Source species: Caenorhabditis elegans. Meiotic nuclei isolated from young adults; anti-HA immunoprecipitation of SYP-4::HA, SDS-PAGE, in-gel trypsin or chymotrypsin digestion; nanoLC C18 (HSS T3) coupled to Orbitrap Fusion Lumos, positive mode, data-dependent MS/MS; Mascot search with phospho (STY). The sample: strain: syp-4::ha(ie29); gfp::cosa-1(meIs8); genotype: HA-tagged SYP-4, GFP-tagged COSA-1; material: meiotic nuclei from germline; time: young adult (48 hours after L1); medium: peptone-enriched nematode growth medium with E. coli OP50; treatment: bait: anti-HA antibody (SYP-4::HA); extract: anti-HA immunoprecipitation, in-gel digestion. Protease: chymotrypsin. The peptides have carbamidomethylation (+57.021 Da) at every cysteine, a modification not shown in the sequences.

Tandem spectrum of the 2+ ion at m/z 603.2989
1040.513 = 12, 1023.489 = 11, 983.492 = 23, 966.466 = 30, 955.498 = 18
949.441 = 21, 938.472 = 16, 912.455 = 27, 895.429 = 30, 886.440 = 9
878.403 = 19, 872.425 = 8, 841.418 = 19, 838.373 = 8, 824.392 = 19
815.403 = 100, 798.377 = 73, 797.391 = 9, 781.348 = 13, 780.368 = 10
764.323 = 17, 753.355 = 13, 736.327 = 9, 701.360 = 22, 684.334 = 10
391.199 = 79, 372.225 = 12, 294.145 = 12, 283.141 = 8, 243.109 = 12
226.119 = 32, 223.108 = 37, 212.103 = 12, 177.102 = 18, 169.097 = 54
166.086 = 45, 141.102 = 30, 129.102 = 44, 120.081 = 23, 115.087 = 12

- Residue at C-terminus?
  Residue: phenylalanine (F).

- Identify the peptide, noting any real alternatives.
  KDKSNQNPAGF [99%]

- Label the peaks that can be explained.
  120.081 is imm F; 141.102 is internal PA-CO; 166.086 is y1; 169.097 is internal PA; 212.103 is internal NP; 223.108 is y2; 226.119 is b2-H2O; 243.109 is internal NQ; 283.141 is internal NPA; 294.145 is y3; 372.225 is b3; 391.199 is y4; 684.334 is b6-NH3; 701.360 is b6; 797.391 is b7-H2O; 798.377 is b7-NH3; 815.403 is b7; 895.429 is b8-NH3; 912.455 is b8; 955.498 is a9; 966.466 is b9-NH3; 983.492 is b9; 1023.489 is b10-NH3; 1040.513 is b10

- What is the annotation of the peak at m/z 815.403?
  The ion at m/z 815.403 is b7, corresponding to the first 7 residues (KDKSNQN), charge 1+.